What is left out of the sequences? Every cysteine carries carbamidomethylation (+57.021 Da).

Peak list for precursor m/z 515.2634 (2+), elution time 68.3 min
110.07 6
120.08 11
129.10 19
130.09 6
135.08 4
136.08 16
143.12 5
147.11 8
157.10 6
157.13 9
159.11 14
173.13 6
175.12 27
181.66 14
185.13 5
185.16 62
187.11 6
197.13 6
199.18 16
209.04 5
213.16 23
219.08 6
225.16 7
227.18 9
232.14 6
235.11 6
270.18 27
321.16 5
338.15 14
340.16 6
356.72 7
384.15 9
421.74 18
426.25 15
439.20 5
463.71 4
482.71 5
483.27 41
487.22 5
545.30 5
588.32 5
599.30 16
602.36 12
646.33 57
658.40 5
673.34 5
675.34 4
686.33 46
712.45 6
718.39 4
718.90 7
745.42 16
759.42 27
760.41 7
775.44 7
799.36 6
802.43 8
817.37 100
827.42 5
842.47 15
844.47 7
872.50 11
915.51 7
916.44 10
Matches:
1. LVMSGGFYR, 99%
Molecular formula: C47H72N12O12S
Explained intensity: 37%
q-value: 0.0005
From protein: Uncharacterized monooxygenase Rv0892 (Rv0892, P9WNG1)
Location: 287-295
Taxon: Mycobacterium tuberculosis
Measured neutral mass: 1028.512 Da
Order not shown by the fragments: G5-Y8
Ions assigned:
imm(F) 120.08
imm(Y) 136.08
y(1) 175.12
a(2) 185.16
b(2) 213.16
y(2)-NH3 321.16
y(5) 599.30
y(6) 686.33
y(7)-H2O 799.36
y(7) 817.37
y(8) 916.44

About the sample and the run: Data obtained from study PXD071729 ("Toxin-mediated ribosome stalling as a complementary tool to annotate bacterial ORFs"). Species of origin: Mycobacterium tuberculosis H37Rv. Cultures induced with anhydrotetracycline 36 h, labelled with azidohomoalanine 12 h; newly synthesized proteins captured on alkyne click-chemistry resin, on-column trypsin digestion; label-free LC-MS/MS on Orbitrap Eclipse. Digestion was done with trypsin. The measurements were made on Orbitrap Eclipse.